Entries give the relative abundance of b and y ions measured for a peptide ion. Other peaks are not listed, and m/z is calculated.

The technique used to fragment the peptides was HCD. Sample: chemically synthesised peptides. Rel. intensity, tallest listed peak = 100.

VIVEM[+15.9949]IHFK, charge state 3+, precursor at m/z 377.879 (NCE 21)
460.24 / 100 y7²⁺; 516.78 / 26 y8²⁺; 820.40 / 25 y6;
213.16 / 22 b2; 691.36 / 17 y5; 410.70 / 11 y6²⁺;
294.18 / 9 y2; 431.24 / 6 y3; 544.32 / 5 y4;
147.11 / 3 y1; 346.18 / 3 y5²⁺; 919.47 / 3 y7

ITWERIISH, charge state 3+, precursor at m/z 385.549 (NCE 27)
521.28 / 100 y8²⁺; 470.75 / 61 y7²⁺; 156.08 / 45 y1;
243.11 / 23 y2; 799.45 / 12 b6; 754.42 / 10 y6;
215.14 / 7 b2; 377.71 / 6 y6²⁺; 686.36 / 4 b5;
356.19 / 3 y3; 625.38 / 3 y5; 313.19 / 2 y5²⁺;
469.28 / 1 y4

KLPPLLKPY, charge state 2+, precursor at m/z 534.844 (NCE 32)
414.25 / 100 y7²⁺; 549.38 / 30 b5; 827.50 / 28 y7;
365.73 / 19 y6²⁺; 279.13 / 15 y2; 730.45 / 14 y6;
242.19 / 8 b2; 407.23 / 4 y3; 520.31 / 2 y4;
633.40 / 2 y5; 662.46 / 2 b6; 790.55 / 2 b7;
182.08 / 1 y1; 940.59 / 1 y8

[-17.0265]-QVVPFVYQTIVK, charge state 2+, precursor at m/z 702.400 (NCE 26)
547.82 / 100 y9²⁺; 751.43 / 20 y6; 850.50 / 15 y7;
1094.62 / 14 y9; 554.30 / 5 b5; 997.57 / 5 y8;
588.37 / 4 y5; 597.35 / 4 y10²⁺; 310.18 / 3 b3;
407.23 / 3 b4; 147.11 / 2 y1; 246.18 / 2 y2;
460.31 / 2 y4; 653.37 / 2 b6

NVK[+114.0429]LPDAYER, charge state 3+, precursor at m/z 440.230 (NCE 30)
750.34 / 100 y6; 538.26 / 57 y4; 653.29 / 45 y5;
375.67 / 33 y6²⁺; 467.22 / 32 y3; 304.16 / 16 y2;
175.12 / 14 y1; 456.26 / 14 b3; 214.12 / 12 b2;
863.43 / 10 y7; 569.34 / 6 b4; 553.29 / 5 y8²⁺;
228.63 / 4 b3²⁺; 234.12 / 2 y3²⁺

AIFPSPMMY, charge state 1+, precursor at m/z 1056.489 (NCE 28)
541.21 / 100 y4; 725.30 / 94 y6; 872.37 / 42 y7;
313.12 / 16 y2; 332.20 / 9 b3; 628.25 / 9 y5;
875.42 / 9 b8; 744.37 / 7 b7; 185.13 / 6 b2;
429.25 / 4 b4; 444.16 / 3 y3; 516.28 / 3 b5;
613.33 / 1 b6

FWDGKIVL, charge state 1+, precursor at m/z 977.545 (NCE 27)
747.38 / 100 b6; 846.45 / 69 b7; 634.30 / 45 b5;
449.18 / 23 b3; 334.15 / 18 b2; 506.20 / 16 b4;
529.37 / 8 y5; 644.40 / 7 y6; 472.35 / 4 y4;
830.48 / 2 y7

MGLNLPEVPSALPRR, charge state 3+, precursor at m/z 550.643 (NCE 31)
561.32 / 100 y10²⁺; 674.89 / 27 y12²⁺; 759.94 / 17 y14²⁺;
617.87 / 15 y11²⁺; 448.28 / 11 y8²⁺; 189.07 / 8 b2;
796.48 / 8 y7; 398.74 / 7 y7²⁺; 416.20 / 7 b4;
175.12 / 5 y1; 731.43 / 5 y13²⁺; 302.15 / 4 b3;
512.80 / 4 y9²⁺; 529.28 / 4 b5

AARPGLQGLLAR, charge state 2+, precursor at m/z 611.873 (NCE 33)
924.56 / 100 y9; 299.18 / 67 b3; 175.12 / 44 y1;
462.78 / 44 y9²⁺; 864.51 / 22 b9; 1048.63 / 22 b11;
751.42 / 11 b8; 977.59 / 11 b10

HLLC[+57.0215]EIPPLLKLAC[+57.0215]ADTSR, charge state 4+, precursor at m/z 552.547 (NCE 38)
653.31 / 100 b5; 893.41 / 61 y8; 721.40 / 55 y13²⁺;
672.87 / 44 y12²⁺; 1021.51 / 44 y9; 251.15 / 43 b2;
766.39 / 32 b6; 175.12 / 31 y1; 363.20 / 30 y3;
780.33 / 30 y7; 481.27 / 26 y13³⁺; 524.26 / 25 b4;
709.29 / 22 y6; 567.80 / 18 y10²⁺; 364.23 / 17 b3;
1134.59 / 14 y10; 511.26 / 12 y9²⁺; 478.23 / 11 y4;
549.26 / 10 y5; 1247.68 / 10 y11

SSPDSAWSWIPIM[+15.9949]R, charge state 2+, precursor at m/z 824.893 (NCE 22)
737.86 / 100 y12²⁺; 532.29 / 62 y4; 918.49 / 26 y7;
1104.57 / 24 y8; 1117.49 / 21 b10; 545.22 / 14 b6;
831.45 / 13 y6; 731.30 / 11 b7; 645.38 / 9 y5;
818.33 / 9 b8; 1004.41 / 6 b9; 1175.60 / 6 y9;
175.12 / 4 y1; 387.15 / 3 b4; 474.18 / 3 b5;
1262.64 / 3 y10; 1474.67 / 3 b13; 781.38 / 2 y13²⁺

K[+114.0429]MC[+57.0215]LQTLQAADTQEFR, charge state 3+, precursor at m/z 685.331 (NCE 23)
937.44 / 100 y8; 866.40 / 88 y7; 1065.50 / 77 y9;
795.36 / 71 y6; 876.41 / 55 b6; 594.80 / 50 b9²⁺;
989.49 / 38 b7; 559.28 / 33 b8²⁺; 680.34 / 32 y5;
438.71 / 30 b6²⁺; 775.36 / 28 b5; 533.25 / 24 y9²⁺;
495.25 / 20 b7²⁺; 579.29 / 16 y4; 647.30 / 13 b4;
451.23 / 12 y3; 630.32 / 12 b10²⁺; 322.19 / 11 y2;
1117.55 / 10 b8; 374.19 / 9 b2; 469.22 / 9 y8²⁺;
388.18 / 8 b5²⁺; 534.22 / 7 b3; 589.79 / 7 y10²⁺;
175.12 / 6 y1; 687.83 / 6 b11²⁺; 738.35 / 6 b12²⁺;
433.70 / 5 y7²⁺; 1178.58 / 5 y10; 1188.59 / 5 b9;
840.90 / 4 y14²⁺; 866.90 / 4 b14²⁺; 340.67 / 3 y5²⁺;
640.32 / 3 y11²⁺; 760.89 / 3 y13²⁺; 906.42 / 3 y15²⁺;
398.19 / 2 y6²⁺; 704.35 / 2 y12²⁺; 1259.62 / 2 b10;
1279.63 / 2 y11; 290.15 / 1 y4²⁺

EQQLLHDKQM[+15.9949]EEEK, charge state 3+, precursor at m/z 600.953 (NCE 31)
651.80 / 100 y10²⁺; 708.35 / 86 y11²⁺; 772.37 / 69 y12²⁺;
276.16 / 39 y2; 147.11 / 29 y1; 526.73 / 26 y8²⁺;
258.11 / 23 b2; 827.87 / 16 b13²⁺; 1052.46 / 15 y8;
681.28 / 14 y5; 469.22 / 12 y7²⁺; 809.33 / 12 y6;
386.17 / 10 b3; 937.43 / 9 y7; 405.20 / 8 y3;
534.24 / 8 y4; 499.25 / 5 b4; 836.40 / 5 y13²⁺;
1189.52 / 5 y9; 864.42 / 2 b7